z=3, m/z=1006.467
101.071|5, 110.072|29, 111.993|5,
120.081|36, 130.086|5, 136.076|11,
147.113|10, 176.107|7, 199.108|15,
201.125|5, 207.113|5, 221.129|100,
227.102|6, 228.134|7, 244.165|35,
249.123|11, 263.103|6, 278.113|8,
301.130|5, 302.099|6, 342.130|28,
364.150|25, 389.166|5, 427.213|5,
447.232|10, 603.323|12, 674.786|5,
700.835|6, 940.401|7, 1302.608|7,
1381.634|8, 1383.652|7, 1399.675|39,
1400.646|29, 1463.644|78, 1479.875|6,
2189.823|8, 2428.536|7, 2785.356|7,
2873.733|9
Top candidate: TFDADYNLLDSSVIPEDC[Carbamidomethyl]M[Oxidation]VLGVYHK
Probability correct: 0.90
PTMs: carbamidomethylation on C18 and oxidation on M19
Theoretical neutral mass: 3016.3834 Da
Stretches of unproven order: T1-F2, A4-L8, L9-I14, P15-L21, G22-V23, Y24-H25
What each peak is:
m/z 147.113: y1
m/z 447.232: y3
m/z 603.323: y5
m/z 1463.644: y12
m/z 249.123: b2
m/z 364.150: b3
m/z 940.401: b8
m/z 130.086: y1-NH3
m/z 1302.608: y11-CH4SO
m/z 221.129: a2
m/z 199.108: internal PE-CO
m/z 227.102: internal PE
m/z 228.134: internal NL
m/z 263.103: internal FD
m/z 278.113: internal YN
m/z 301.130: internal YH
m/z 302.099: internal DAD
m/z 342.130: internal PED
m/z 389.166: internal DSSV
m/z 110.072: imm H
m/z 120.081: imm F
m/z 136.076: imm Y

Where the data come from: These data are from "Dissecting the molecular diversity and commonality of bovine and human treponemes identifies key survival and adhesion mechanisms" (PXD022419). Recorded for this sample: organism: Treponema pedis; material: cell pellet. Digest: trypsin. Instrument: Q Exactive.